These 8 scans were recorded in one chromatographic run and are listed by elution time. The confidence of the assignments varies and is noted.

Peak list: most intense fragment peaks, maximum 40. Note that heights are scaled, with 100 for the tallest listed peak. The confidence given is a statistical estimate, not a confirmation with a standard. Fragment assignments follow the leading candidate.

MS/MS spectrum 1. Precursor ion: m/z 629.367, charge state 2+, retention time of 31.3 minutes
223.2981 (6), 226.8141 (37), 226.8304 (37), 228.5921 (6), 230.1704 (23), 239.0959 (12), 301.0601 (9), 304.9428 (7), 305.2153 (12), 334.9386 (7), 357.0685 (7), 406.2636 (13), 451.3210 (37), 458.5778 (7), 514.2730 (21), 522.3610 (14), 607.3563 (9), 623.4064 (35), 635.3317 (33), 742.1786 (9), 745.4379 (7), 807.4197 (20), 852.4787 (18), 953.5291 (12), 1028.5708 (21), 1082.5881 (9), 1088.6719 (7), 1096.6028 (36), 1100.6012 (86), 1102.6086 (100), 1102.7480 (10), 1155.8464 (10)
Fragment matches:
cleaved tag 305.22
b1 406.26
y1 451.32
y2 522.36
y3 623.41
b4 635.33
b6 807.42
y6 852.48
Sequence: (tmtpro)-TGGDTAK(tmtpro) (confidence 0.65)

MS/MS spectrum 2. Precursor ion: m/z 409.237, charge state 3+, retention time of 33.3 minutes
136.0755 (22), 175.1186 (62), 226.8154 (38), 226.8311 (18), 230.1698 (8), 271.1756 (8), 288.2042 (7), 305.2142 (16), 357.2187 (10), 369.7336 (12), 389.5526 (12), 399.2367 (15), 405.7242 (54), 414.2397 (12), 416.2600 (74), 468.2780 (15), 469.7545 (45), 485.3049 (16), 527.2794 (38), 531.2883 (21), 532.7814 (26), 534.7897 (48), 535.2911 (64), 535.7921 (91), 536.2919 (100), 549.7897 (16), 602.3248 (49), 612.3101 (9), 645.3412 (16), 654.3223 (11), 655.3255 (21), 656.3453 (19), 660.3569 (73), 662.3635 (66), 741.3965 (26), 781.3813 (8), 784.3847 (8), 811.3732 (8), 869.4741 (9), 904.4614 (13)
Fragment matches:
Y immonium 136.08
y1 175.12
y2-NH3 271.18
y2 288.20
cleaved tag 305.21
y3-NH3 399.24
b4²⁺ 405.72
y3 416.26
b1 468.28
b5²⁺ 469.75
y4 531.29
y5 602.32
y6-NH3 741.40
Sequence: (tmtpro)-YRADQIR (confidence 0.98)
Modifications: a TMTpro tag on the N-terminus | Bonds covered: 6 of 6

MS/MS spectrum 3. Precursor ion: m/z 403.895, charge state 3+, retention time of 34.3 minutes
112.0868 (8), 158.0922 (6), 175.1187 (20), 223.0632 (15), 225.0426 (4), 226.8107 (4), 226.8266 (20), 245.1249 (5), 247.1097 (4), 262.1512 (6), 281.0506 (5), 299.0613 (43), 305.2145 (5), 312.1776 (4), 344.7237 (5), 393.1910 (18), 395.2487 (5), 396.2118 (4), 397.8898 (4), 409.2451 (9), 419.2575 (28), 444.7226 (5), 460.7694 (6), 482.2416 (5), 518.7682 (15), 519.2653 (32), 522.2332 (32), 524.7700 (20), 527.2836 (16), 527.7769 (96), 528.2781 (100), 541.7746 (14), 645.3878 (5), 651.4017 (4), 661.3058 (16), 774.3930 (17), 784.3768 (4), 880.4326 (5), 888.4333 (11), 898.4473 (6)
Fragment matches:
R-NH3 immonium 112.09
y1-NH3 158.09
y1 175.12
y2-NH3 245.12
y2 262.15
cleaved tag 305.21
b3²⁺ 344.72
y3 393.19
y6²⁺ 396.21
p-H2O³⁺ 397.89
b4²⁺ 409.25
b1 419.26
y4 522.23
y5-NH3 661.31
y6-NH3 774.39
Sequence: (tmtpro)-NLREMSR (confidence 0.90)
Modifications: a TMTpro tag on the N-terminus | Bonds covered: 5 of 6

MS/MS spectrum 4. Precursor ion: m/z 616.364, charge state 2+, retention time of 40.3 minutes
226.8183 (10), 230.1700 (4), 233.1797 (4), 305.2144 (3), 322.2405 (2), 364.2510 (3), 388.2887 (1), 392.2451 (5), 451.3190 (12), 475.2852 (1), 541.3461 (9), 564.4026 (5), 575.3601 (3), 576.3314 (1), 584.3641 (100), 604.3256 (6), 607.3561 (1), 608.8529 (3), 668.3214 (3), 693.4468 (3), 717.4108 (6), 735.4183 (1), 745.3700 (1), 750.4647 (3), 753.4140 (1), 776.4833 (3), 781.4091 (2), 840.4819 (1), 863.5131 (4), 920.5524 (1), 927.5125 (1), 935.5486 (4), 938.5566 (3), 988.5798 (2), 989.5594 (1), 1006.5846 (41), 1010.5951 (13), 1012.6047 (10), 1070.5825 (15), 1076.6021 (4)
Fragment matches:
cleaved tag 305.21
y1 451.32
y2 564.40
p-H2O²⁺ 607.36
b6 668.32
y3 693.45
a7 753.41
b7 781.41
Sequence: (ac)-SNVPVELK(tmtpro) (confidence 0.35)

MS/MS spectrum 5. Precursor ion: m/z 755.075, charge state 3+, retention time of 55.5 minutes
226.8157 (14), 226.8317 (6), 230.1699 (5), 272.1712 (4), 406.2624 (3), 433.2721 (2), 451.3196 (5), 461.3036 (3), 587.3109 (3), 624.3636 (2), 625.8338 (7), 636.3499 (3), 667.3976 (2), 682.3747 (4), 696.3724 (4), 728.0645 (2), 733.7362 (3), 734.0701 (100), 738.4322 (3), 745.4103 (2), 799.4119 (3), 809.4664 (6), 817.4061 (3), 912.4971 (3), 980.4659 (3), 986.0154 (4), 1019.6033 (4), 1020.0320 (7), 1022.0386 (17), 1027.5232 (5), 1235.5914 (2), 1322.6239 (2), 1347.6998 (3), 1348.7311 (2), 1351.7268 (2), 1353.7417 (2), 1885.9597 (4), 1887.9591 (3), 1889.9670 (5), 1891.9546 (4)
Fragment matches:
y1 451.32
b8²⁺ 625.83
y5 912.50
b9 1351.73
Sequence: (tmtpro)-HYAAFERATFEQGK(tmtpro) (confidence 0.60)

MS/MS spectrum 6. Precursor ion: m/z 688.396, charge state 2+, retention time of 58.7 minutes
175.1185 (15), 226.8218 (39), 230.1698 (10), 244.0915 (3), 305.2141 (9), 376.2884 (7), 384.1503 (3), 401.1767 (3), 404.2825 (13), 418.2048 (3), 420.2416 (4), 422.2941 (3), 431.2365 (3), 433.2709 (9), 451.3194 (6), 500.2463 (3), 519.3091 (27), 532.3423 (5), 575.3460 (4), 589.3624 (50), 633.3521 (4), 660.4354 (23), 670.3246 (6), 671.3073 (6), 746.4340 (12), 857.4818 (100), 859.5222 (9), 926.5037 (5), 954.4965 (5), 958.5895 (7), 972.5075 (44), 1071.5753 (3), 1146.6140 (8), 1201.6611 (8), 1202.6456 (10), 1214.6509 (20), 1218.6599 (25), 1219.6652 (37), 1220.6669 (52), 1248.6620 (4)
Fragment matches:
y1 175.12
cleaved tag 305.21
a1 376.29
y3-NH3 401.18
b1 404.28
y3 418.20
y7-H2O²⁺ 420.24
b2 519.31
y7 857.48
y8-H2O 954.50
b6 958.59
y8 972.51
b8 1201.66
Sequence: (tmtpro)-VDVLINNER (confidence 0.40)

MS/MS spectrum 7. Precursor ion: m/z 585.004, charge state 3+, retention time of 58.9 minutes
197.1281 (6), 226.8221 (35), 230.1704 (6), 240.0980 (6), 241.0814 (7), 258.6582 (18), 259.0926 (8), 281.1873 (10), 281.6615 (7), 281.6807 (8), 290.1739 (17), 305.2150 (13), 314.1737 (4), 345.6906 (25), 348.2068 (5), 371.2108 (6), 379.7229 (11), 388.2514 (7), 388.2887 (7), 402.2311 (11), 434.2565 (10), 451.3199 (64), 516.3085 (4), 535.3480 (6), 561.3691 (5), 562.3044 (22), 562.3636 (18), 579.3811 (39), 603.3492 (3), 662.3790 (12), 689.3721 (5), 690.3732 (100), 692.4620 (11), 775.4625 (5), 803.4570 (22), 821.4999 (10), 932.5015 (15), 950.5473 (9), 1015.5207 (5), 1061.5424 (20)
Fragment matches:
y2-NH3²⁺ 281.68
cleaved tag 305.22
y1 451.32
y2-H2O 561.37
y2 579.38
y3 692.46
y4 821.50
b6 932.50
b7 1061.54
Sequence: (tmtpro)-ALDEQAEIQK(tmtpro) (confidence 0.85)
Modifications: a TMTpro tag on the N-terminus and a TMTpro tag on K10 | Bonds covered: 4 of 9

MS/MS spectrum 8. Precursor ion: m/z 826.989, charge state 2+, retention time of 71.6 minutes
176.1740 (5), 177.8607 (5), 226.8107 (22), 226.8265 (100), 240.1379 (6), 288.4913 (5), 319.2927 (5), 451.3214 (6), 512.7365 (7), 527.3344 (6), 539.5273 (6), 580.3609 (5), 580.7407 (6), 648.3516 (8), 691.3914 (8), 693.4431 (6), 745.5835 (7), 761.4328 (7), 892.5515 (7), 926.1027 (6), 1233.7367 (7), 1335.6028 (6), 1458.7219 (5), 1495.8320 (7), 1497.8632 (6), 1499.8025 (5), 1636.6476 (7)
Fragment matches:
y1 451.32
y2 580.36
b3 648.35
y3 693.44
b4 761.43
y5 892.55
y8 1233.74
Sequence: (tmtpro)-DEVLAQLEK(tmtpro) (confidence 0.90)
Modifications: a TMTpro tag on the N-terminus and a TMTpro tag on K9 | Bonds covered: 6 of 8

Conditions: enzyme=trypsin. MS instrument: Orbitrap Fusion Lumos.